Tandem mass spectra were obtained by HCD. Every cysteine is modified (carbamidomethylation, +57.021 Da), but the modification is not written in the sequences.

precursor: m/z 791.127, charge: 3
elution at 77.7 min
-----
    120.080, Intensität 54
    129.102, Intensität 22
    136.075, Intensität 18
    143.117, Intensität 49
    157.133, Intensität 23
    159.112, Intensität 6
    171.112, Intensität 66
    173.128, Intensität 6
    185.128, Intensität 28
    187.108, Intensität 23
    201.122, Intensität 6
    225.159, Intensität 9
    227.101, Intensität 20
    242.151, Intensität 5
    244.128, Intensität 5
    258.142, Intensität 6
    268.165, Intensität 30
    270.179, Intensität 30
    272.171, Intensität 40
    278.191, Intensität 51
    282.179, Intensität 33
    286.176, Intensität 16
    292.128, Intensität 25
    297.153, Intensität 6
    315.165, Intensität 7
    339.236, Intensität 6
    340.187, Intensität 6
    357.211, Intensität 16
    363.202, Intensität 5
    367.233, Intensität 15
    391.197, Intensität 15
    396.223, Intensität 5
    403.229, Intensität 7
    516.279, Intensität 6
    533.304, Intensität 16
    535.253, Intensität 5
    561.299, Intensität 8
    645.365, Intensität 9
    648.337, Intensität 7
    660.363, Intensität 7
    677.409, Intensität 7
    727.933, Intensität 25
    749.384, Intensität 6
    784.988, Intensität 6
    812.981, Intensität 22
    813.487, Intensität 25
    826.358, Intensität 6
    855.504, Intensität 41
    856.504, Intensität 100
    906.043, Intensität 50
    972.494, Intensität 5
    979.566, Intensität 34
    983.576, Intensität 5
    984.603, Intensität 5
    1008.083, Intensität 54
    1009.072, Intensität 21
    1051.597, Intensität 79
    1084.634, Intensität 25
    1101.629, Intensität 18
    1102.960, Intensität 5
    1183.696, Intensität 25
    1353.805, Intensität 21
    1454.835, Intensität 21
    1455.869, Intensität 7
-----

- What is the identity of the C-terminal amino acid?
  The residue is glycine (G).

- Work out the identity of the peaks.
  * 645.365 = y7+
* 855.504 = y9+ +PI
* 1084.634 = y11+ +TK
* 1183.696 = y12+ +V
* 1353.805 = y14+ +GI
* 677.409 = y14++
* 1454.835 = y15+ +T
* 727.933 = y15++
* 812.981 = y17++ +GI
* 856.504 = y18++ +S
* 906.043 = y19++ +V
* 979.566 = y20++ +F
* 1008.083 = y21++ +G
* 1051.597 = y22++ +S
* 171.112 = b2+ +GL
* 270.179 = b3+ +V
* 357.211 = b4+ +S
* 561.299 = b6+ +GF
* 660.363 = b7+ +V
* 244.128 = y3-NH3+
* 396.223 = b5-H2O+
* 983.576 = b21-NH3++
* 143.117 = a2+
* 533.304 = a6+
* 159.112 = int(VS-CO)
* 173.128 = int(VT-CO)
* 187.108 = int(VS)
* 201.122 = int(VT)
* 258.142 = int(SGI)
* 292.128 = int(SGF)
* 339.236 = int(KPI)
* 391.197 = int(VSGF)
* 120.080 = immonium F
* 813.487 = y17++ M+1

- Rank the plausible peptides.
  GLVSGFVSGITGIVTKPIKGAQKGG
Assignment confidence: confident, 99%

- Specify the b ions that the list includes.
  b2, b3, b4, b6 and b7.

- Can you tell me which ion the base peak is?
  m/z 856.504 corresponds to y18++, i.e. the last 18 residues (SGITGIVTKPIKGAQKGG), charge 2+.

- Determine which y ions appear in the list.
  y7, y9, y11, y12, y14, y15, y17, y18, y19, y20, y21 and y22.